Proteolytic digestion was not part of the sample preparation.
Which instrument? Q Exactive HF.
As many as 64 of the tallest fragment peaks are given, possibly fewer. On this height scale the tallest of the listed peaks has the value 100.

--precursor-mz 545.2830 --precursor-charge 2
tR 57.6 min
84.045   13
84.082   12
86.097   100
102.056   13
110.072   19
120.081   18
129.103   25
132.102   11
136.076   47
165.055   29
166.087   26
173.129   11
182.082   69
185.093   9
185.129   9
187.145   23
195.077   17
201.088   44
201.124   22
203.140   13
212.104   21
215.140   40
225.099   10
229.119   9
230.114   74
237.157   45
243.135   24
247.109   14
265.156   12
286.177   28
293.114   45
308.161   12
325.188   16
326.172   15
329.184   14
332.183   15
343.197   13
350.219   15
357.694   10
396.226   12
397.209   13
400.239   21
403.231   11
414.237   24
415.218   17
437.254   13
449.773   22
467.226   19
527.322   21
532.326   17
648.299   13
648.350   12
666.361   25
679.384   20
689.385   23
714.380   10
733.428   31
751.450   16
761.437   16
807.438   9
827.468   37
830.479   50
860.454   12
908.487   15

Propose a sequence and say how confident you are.
- TQVIHSIEY - high

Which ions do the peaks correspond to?
86.097: imm. L/I, 230.114: b2, 182.082: y1, 136.076: imm. Y, 293.114: y2-H2O, 666.361: b6, 212.104: b2-H2O, 467.226: internal HSIE, 110.072: imm. H, 761.437: b7-H2O, 350.219: internal VIH, 908.487: b8, 329.184: b3, 648.299: y5, 102.056: imm. E, 84.045: imm. E-H2O, 437.254: internal VIHS, 648.350: b6-H2O, 860.454: y7

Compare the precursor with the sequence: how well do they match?
The error is +1.1 ppm relative to the theoretical m/z of 545.2824.

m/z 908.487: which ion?
m/z 908.487 is due to b8, that is, the first 8 residues (TQVIHSIE), charge 1+.

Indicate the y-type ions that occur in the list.
y1, y5 and y7.